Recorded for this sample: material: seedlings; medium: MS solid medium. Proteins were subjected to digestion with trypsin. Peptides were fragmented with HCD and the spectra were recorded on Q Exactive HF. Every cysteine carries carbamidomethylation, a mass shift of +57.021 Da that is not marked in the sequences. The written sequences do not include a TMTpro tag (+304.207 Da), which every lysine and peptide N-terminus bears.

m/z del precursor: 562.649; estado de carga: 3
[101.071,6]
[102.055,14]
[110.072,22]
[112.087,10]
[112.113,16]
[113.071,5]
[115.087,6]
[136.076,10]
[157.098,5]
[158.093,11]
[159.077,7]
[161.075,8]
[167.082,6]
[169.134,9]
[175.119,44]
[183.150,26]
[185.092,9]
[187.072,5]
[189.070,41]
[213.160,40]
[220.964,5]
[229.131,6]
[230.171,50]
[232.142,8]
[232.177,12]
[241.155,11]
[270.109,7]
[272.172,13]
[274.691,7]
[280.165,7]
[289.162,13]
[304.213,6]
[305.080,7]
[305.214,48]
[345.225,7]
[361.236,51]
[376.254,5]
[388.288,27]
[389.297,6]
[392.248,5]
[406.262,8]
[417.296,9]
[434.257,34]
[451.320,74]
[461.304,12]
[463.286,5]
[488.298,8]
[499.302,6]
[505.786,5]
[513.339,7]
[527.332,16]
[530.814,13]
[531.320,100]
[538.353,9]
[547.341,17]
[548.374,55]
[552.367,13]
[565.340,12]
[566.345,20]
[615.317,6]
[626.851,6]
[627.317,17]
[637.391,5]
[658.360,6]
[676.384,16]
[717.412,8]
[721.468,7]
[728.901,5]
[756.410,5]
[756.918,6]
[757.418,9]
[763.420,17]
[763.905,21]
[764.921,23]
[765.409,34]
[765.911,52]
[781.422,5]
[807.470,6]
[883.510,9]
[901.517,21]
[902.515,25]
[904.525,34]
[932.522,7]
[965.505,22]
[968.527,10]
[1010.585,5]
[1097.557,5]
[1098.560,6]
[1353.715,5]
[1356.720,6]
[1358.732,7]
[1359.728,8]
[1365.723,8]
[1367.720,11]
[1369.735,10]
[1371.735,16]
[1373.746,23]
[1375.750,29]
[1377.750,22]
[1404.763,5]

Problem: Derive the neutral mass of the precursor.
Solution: Result 1684.925 Da; calc: (m/z − 1.00728) × 3.

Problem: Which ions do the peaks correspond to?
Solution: 102.055 -> imm E | 112.087 -> imm R-NH3 | 304.213 -> y2++ | 305.214 -> tag ion | 361.236 -> y3++ | 406.262 -> a1+ | 434.257 -> b1+ | 451.320 -> y1+ | 505.786 -> y6++ | 547.341 -> b2+ | 626.851 -> y8++ | 676.384 -> b3+ | 721.468 -> y3+ | 763.420 -> b4+

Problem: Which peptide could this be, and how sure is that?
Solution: ELESSDNRK (high, 99%)

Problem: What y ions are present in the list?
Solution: y1, y2, y3, y6 and y8.

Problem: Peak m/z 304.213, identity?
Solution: Ion: y2++. m/z: 304.213. Corresponds to the last 2 residues (RK), charge 2+.